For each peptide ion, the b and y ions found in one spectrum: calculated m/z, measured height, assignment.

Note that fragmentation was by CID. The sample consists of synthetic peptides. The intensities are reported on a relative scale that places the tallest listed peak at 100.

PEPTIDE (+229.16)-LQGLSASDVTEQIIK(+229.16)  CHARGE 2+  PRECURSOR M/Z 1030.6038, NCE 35
1001.55 | 100 [b8]
376.28 | 82 [y1]
489.36 | 65 [y2]
1332.76 | 57 [y10]
641.42 | 56 [b4]
730.50 | 56 [y4]
471.31 | 50 [b2]
528.33 | 47 [b3]
1059.66 | 44 [y7]
728.45 | 38 [b5]
343.25 | 37 [b1]
960.59 | 31 [y6]
602.44 | 29 [y3]
799.49 | 28 [b6]
1100.61 | 22 [b9]
859.55 | 19 [y5]
886.52 | 19 [b7]
1261.72 | 16 [y9]
1174.69 | 13 [y8]
1419.79 | 13 [y11]
530.33 | 12 [y7^2]
710.40 | 12 [y11^2]
1201.66 | 12 [b10]
1330.71 | 10 [b11]
1458.76 | 9 [b12]
1571.85 | 7 [b13]
1684.93 | 6 [b14]
1589.89 | 4 [y13]
666.88 | 3 [y10^2]
1532.87 | 3 [y12]
587.85 | 1 [y8^2]

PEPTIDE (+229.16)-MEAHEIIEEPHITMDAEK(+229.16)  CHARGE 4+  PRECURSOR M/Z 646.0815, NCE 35
414.20 | 100 [b5^2]
515.92 | 83 [b11^3]
669.32 | 72 [b15^3]
470.74 | 70 [b6^2]
821.42 | 50 [y12^2]
923.47 | 48 [y6]
698.35 | 46 [b4]
635.84 | 45 [y9^2]
691.38 | 43 [y4]
877.96 | 43 [y13^2]
822.42 | 37 [y5]
349.68 | 34 [b4^2]
656.33 | 34 [b9^2]
576.36 | 31 [y3]
773.38 | 28 [b11^2]
490.25 | 27 [b2]
527.28 | 27 [b7^2]
505.32 | 26 [y2]
587.31 | 24 [y8^2]
591.80 | 23 [b8^2]
764.88 | 23 [y11^2]
942.48 | 22 [y14^2]
553.62 | 20 [b12^3]
561.29 | 20 [b3]
376.28 | 19 [y1]
693.00 | 13 [b16^3]
704.85 | 11 [b10^2]
736.02 | 11 [b17^3]
1036.55 | 10 [y7]
630.98 | 6 [b14^3]
700.36 | 6 [y10^2]
827.39 | 6 [b5]
940.48 | 6 [b6]
829.92 | 5 [b12^2]
1003.48 | 4 [b15^2]
1039.00 | 4 [b16^2]
462.24 | 3 [y6^2]
510.26 | 3 [y11^3]
518.78 | 3 [y7^2]
674.35 | 3 [y15^3]
880.45 | 3 [b13^2]
1053.56 | 2 [b7]
1270.67 | 2 [y9]
1311.65 | 2 [b9]
361.21 | 1 [b1]
585.64 | 1 [y13^3]
628.66 | 1 [y14^3]
945.97 | 1 [b14^2]

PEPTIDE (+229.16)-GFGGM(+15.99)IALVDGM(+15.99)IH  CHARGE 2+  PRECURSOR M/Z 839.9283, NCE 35
808.42 | 100 [b6]
1206.64 | 7 [b10]
1091.61 | 6 [b9]
473.22 | 4 [y4]
992.54 | 4 [b8]
879.46 | 3 [b7]
1523.78 | 3 [b13]
588.24 | 2 [y5]
800.40 | 2 [y7]
687.31 | 1 [y6]
1410.70 | 1 [b12]

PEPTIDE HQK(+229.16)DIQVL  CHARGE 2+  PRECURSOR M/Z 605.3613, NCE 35
539.81 | 100 [b7^2]
490.28 | 45 [b6^2]
587.34 | 33 [y5]
738.41 | 8 [b4]
851.49 | 8 [b5]
426.25 | 7 [b5^2]
944.60 | 7 [y6]
623.38 | 6 [b3]
369.71 | 5 [b4^2]
536.83 | 5 [y7^2]
472.31 | 4 [y4]
266.12 | 3 [b2]
472.80 | 3 [y6^2]
359.23 | 2 [y3]
1072.66 | 2 [y7]
979.55 | 1 [b6]

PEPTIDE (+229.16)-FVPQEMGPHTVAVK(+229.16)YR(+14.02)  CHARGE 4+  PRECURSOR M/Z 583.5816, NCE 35
501.29 | 100 [y11^3]
685.91 | 69 [y10^2]
476.31 | 48 [b2]
830.46 | 42 [b5]
657.40 | 41 [y9^2]
751.43 | 35 [y11^2]
540.34 | 30 [y7^2]
457.61 | 22 [y10^3]
438.60 | 21 [y9^3]
608.87 | 17 [y8^2]
619.34 | 17 [y14^3]
701.42 | 16 [b4]
815.95 | 15 [y12^2]
489.82 | 13 [y6^2]
406.25 | 12 [y8^3]
715.06 | 12 [b15^3]
660.71 | 11 [b14^3]
677.34 | 10 [b10^2]
726.88 | 10 [b11^2]
573.36 | 9 [b3]
440.28 | 8 [y5^2]
961.50 | 8 [b6]
1018.52 | 8 [b7]
355.23 | 7 [y3^2]
377.24 | 7 [b1]
709.46 | 7 [y3]
544.30 | 6 [y12^3]
626.82 | 6 [b9^2]
928.51 | 5 [y14^2]
978.63 | 5 [y6]
652.36 | 4 [y15^3]
808.52 | 4 [y4]
189.13 | 3 [y1]
352.20 | 3 [y2]
879.56 | 3 [y5]
404.77 | 2 [y4^2]
762.40 | 2 [b12^2]
326.88 | 1 [y6^3]
586.99 | 1 [y13^3]
811.93 | 1 [b13^2]
1079.68 | 1 [y7]

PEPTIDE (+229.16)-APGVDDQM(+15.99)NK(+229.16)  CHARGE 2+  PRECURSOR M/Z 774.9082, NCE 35
765.41 | 100 [y4]
624.81 | 88 [y9^2]
1248.61 | 88 [y9]
669.38 | 62 [b5]
784.40 | 62 [b6]
301.21 | 50 [b1]
880.44 | 50 [y5]
554.35 | 12 [b4]
995.47 | 12 [y6]